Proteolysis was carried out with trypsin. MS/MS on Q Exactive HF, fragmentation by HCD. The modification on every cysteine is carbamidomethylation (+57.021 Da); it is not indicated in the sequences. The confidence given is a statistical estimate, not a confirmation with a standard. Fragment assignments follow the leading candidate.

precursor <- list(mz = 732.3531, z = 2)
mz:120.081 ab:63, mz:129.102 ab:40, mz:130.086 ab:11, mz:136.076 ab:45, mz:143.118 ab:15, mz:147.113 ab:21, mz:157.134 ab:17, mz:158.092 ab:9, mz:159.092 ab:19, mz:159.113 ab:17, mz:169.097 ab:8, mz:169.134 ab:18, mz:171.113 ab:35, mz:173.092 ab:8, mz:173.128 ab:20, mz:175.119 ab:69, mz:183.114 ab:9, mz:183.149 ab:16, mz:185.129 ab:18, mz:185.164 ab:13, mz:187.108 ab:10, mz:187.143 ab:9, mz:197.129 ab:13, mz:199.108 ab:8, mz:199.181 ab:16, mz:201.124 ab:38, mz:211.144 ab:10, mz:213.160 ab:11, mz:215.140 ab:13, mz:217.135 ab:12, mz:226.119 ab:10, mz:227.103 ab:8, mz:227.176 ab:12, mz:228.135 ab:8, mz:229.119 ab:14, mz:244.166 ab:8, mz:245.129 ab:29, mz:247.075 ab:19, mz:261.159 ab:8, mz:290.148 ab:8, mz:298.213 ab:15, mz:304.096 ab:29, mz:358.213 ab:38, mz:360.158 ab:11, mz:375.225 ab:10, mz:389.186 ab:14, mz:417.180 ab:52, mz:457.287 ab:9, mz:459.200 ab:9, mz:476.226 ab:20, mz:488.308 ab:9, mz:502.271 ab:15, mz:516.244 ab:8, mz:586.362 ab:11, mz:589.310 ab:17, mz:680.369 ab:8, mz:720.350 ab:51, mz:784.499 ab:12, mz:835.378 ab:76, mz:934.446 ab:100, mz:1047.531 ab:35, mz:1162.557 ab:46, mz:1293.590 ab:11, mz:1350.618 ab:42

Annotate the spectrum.
y1 = 175.119; y2 = 290.148; y3 = 476.226; y4 = 589.310; y5 = 720.350; y6 = 835.378; y7 = 934.446; y8 = 1047.531; y9 = 1162.557; y10 = 1293.590; y11 = 1350.618; b2 = 171.113; b4 = 417.180; y1-17 = 158.092; y3-17 = 459.200; a2 = 143.118; a4 = 389.186; internal IV-28 = 185.164; internal DI-28 = 201.124; internal IV = 213.160; internal DI = 229.119; internal MD = 247.075; internal GMD = 304.096; internal MDI = 360.158; imm(W) = 159.092

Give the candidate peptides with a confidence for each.
IGMDIVDMIWDR
Assignment confidence: 99%

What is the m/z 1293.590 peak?
m/z 1293.590, ion y10, the last 10 residues (MDIVDMIWDR), charge 1+.

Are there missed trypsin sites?
No, none.